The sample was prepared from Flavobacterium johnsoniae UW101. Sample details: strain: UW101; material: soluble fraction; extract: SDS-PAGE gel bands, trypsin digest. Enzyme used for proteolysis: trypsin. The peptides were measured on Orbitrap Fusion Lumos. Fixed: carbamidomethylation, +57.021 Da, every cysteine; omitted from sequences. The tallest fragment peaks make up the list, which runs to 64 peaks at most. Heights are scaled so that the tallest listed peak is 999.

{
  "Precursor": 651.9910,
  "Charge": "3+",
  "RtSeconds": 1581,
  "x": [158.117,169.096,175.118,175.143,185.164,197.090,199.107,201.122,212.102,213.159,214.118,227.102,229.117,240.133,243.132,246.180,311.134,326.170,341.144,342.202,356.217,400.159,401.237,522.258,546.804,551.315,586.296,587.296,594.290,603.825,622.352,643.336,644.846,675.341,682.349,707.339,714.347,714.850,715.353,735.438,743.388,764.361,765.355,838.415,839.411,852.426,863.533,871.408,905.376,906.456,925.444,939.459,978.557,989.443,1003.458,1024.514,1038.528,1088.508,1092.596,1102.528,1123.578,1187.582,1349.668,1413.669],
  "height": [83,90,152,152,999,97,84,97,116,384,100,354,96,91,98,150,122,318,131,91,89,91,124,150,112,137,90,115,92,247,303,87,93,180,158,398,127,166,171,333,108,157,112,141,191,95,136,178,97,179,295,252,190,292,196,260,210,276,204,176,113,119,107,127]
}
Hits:
- IVE[Methyl]ANPEVVSHNM[Oxidation]ETVR - highly likely, 90%
Modified residues: methylation on E3 and oxidation on M13
Chemical formula: C82H136N24O29S
Error: -5.8 ppm
Explained intensity: 45%
Cleavages seen: 9 of 16
Organism: Flavobacterium johnsoniae
Residues the ladder does not order: I1-V2, P6-E7, S10-H11, N12-V16
Assignments: 185.164 a2 | 707.339 y12^2 | 213.159 b2 | 326.170 PEV internal | 925.444 y8-CH4SO | 989.443 y8 | 1088.508 y9 | 1024.514 y9-CH4SO | 839.411 y15-CH4SO^2 | 675.341 y12-CH4SO^2 | 871.408 y15^2 | 764.361 y13^2 | 175.118 y1 | 838.415 y7-CH4SO | 341.144 NPE internal | 1413.669 y12 | 1187.582 y10 | 1123.578 y10-CH4SO | 765.355 y6 | 1349.668 y12-CH4SO | 594.290 y10^2 | 356.217 b3